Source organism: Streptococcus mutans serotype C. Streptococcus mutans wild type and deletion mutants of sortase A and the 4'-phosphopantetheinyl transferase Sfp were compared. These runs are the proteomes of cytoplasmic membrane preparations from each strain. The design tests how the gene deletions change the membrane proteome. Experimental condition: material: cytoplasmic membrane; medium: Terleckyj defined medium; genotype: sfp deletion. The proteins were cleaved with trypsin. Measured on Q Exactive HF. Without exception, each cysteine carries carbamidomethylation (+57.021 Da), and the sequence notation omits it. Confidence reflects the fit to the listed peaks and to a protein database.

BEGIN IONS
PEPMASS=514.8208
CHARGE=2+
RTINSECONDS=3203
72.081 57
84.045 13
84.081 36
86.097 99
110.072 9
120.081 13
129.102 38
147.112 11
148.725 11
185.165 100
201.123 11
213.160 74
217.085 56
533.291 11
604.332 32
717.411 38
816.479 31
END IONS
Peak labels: 72.081 -> immonium V; 84.081 -> immonium K-NH3; 86.097 -> immonium L/I; 129.102 -> y(1)-H2O; 147.112 -> y(1); 185.165 -> a(2); 201.123 -> y(2)-NH3; 213.160 -> b(2); 533.291 -> y(5); 604.332 -> y(6); 717.411 -> y(7); 816.479 -> y(8)
Best candidate: VLVLASDIAK (99%)
Modified residues: none; Calculated monoisotopic mass: 1027.6277 Da; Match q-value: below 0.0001; Protein match: Hydroxymethylglutaryl-CoA synthase (IGS65_003480, A0AAX1K430); Protein positions: 133-142